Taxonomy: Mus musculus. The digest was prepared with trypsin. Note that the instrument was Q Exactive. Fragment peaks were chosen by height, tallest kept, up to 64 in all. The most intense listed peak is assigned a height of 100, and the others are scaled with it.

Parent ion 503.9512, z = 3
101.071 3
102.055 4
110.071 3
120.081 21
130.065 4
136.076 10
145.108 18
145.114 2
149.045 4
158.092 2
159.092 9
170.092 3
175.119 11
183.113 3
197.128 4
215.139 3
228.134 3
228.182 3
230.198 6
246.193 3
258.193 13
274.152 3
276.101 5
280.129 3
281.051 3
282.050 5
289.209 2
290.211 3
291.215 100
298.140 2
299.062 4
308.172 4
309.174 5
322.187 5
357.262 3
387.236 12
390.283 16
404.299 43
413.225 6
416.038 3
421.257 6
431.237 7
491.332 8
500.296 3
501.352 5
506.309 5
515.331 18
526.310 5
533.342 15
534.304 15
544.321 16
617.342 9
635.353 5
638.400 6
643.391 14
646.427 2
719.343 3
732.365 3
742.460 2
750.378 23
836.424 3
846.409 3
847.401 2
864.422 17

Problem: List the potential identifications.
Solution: [+144.1021]-LEFTDNLEIK[+144.1021]
Posterior probability: 0.99

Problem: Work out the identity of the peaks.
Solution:
102.055	E immonium
120.081	F immonium
145.108	tag ion
228.134	int(NL)
230.198	a1
258.193	b1
291.215	y1
387.236	b2
404.299	y2
506.309	a3
515.331	y3-H2O
533.342	y3
534.304	b3
617.342	b4-H2O
635.353	b4
646.427	y4
732.365	b5-H2O
742.460	y5-H2O
750.378	b5
836.424	a6
846.409	b6-H2O
847.401	b6-NH3
864.422	b6

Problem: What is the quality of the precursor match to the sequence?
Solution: Compared with the calculated m/z (503.9516), the error amounts to -0.8 ppm.

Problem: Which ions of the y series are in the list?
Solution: y1, y2, y3 and y4.

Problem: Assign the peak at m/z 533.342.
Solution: Peak m/z 533.342 -> y3: the last 3 residues (EIK), charge 1+.